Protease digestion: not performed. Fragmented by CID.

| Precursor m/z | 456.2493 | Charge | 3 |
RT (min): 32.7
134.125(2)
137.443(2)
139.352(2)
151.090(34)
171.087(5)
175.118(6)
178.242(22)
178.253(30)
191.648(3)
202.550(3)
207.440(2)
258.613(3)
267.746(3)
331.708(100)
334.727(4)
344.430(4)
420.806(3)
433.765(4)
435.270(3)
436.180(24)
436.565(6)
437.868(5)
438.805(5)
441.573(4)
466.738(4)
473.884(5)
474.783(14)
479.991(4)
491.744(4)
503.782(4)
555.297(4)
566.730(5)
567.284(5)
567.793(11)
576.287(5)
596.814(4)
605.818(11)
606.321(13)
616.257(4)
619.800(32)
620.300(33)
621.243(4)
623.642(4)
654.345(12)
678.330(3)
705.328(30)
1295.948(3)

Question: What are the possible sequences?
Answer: RTFGNEARFIR
Match confidence: 99%
Next best: -

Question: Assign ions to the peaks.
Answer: 175.118: y(1) | 331.708: y(5)(2+) | 435.270: y(3) | 466.738: b(8)(2+) | 555.297: y(9)(2+) | 576.287: b(5) | 596.814: b(10)(2+) | 605.818: y(10)(2+) | 606.321: y(10)(2+) isotope | 705.328: b(6)

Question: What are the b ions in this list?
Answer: b5, b6, b8 and b10.